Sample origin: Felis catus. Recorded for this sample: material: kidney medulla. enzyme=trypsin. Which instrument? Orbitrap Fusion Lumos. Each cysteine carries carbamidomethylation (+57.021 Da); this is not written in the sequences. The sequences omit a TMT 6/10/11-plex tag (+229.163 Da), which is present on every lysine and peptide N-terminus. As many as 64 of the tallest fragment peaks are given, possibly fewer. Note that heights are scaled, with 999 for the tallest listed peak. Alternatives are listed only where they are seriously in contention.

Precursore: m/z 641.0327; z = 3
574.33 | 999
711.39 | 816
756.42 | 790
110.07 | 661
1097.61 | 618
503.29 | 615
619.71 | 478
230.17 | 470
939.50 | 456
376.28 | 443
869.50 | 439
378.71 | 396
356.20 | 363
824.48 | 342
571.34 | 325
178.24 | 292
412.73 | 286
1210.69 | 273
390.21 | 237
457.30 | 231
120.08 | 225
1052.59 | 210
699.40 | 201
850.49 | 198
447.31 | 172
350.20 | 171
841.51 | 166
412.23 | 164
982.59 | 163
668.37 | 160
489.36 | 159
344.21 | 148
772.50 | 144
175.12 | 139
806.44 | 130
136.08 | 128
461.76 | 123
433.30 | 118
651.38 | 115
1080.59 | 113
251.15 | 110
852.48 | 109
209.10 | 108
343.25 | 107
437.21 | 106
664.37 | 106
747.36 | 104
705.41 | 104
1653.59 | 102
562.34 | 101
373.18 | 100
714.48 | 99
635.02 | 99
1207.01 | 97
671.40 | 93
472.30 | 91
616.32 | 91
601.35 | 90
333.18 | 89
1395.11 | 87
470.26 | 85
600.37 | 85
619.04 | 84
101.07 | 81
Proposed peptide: NLNQGLLDLHALGSAR
Confidence: 0.99
Chemical formula: C80[13C]4H142N25[15N]O25
Monoisotopic mass: 1920.0744 Da
Precursor error: +1.0 ppm
Share of listed intensity explained: 64%
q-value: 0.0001
Peaks accounted for:
101.07	Q immonium
110.07	H immonium
175.12	y1
209.10	internal-HA
230.17	whole tag
251.15	internal-LH
344.21	b1
356.20	y7++
373.18	y4-NH3
390.21	y4
437.21	internal-DLHA
457.30	b2
470.26	y9++
503.29	y5
571.34	b3
574.33	y6
671.40	a4
699.40	b4
711.39	y7
756.42	b5
824.48	y8
841.51	a6
852.48	b6-NH3
869.50	b6
939.50	y9
982.59	b7
1052.59	y10
1080.59	b8-NH3
1097.61	b8
1210.69	b9